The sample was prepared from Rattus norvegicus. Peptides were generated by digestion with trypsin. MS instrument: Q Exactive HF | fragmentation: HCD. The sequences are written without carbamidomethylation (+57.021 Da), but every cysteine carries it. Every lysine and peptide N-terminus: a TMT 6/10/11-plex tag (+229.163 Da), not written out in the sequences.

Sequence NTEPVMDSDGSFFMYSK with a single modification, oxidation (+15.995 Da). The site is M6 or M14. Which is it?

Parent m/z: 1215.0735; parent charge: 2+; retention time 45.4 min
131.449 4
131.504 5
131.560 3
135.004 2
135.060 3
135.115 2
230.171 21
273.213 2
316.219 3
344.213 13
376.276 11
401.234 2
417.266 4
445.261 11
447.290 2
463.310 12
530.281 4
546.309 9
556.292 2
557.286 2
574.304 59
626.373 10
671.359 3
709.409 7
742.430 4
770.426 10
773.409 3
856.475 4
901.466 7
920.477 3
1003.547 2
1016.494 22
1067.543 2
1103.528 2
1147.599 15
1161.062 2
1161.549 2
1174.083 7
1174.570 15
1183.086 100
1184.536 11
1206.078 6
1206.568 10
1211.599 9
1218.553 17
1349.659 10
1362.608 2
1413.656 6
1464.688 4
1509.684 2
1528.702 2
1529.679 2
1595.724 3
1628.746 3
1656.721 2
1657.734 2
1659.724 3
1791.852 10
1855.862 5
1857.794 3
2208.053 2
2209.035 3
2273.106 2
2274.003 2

Checked against b7 at 1016.494, y8 at 1211.599 and b9 at 1218.553: M14 fits, no fit for M6. It sits on M14: NTEPVMDSDGSFFM[Oxidation]YSK.

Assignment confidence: 99%
Ions assigned: 230.17 -> tag ion | 316.22 -> a1 | 344.21 -> b1 | 376.28 -> y1 | 417.27 -> a2 | 445.26 -> b2 | 463.31 -> y2 | 546.31 -> a3 | 556.29 -> b3-H2O | 574.30 -> b3 | 626.37 -> y3 | 671.36 -> b4 | 709.41 -> y4-CH4SO | 742.43 -> a5 | 770.43 -> b5 | 773.41 -> y4 | 856.48 -> y5-CH4SO | 901.47 -> b6 | 920.48 -> y5 | 1003.55 -> y6-CH4SO | 1016.49 -> b7 | 1067.54 -> y6 | 1103.53 -> b8 | 1147.60 -> y8-CH4SO | 1206.08 -> prec-H2O^2 | 1206.57 -> prec-NH3^2 | 1211.60 -> y8 | 1218.55 -> b9 | 1349.66 -> y10-CH4SO | 1362.61 -> b11 | 1413.66 -> y10 | 1464.69 -> y11-CH4SO | 1509.68 -> b12 | 1595.72 -> y12-CH4SO | 1659.72 -> y12 | 1791.85 -> y14-CH4SO | 1855.86 -> y14